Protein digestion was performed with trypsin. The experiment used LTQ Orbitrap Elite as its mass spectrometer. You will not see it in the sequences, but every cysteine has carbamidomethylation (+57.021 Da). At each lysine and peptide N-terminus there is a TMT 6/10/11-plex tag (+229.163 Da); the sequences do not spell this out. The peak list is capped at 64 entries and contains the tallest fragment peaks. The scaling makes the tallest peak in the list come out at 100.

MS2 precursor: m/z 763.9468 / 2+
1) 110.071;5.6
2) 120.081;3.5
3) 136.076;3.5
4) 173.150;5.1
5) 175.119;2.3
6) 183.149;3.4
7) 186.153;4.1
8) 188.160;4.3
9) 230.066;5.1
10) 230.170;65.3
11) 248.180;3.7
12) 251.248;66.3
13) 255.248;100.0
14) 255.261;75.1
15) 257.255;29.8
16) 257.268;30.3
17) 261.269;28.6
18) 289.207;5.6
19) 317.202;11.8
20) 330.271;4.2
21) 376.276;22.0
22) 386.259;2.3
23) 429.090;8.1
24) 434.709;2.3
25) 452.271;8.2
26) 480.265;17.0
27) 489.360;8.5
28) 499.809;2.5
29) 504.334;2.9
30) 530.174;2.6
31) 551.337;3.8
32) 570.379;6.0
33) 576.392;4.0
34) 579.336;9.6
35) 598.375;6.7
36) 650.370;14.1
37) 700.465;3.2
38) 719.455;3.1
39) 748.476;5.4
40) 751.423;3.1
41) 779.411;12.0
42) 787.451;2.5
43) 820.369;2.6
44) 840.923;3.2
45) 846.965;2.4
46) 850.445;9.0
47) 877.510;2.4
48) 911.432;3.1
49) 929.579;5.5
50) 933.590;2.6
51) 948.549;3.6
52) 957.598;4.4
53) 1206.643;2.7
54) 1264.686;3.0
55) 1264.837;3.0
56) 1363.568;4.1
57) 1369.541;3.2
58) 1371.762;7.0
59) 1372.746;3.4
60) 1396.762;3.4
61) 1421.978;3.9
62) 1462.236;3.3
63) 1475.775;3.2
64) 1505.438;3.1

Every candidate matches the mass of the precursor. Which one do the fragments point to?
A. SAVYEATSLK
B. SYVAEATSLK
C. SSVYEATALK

Option: B; peptide: SYVAEATSLK. b and y ion matches: 9 for A, 12 for B and 3 for C.

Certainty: near certain, 99%
Ion assignments: 136.076 immonium Y | 230.170 whole tag | 289.207 a1 | 317.202 b1 | 376.276 y1 | 452.271 a2 | 480.265 b2 | 489.360 y2 | 551.337 a3 | 576.392 y3 | 579.336 b3 | 650.370 b4 | 748.476 y5 | 751.423 a5 | 779.411 b5 | 850.445 b6 | 877.510 y6 | 948.549 y7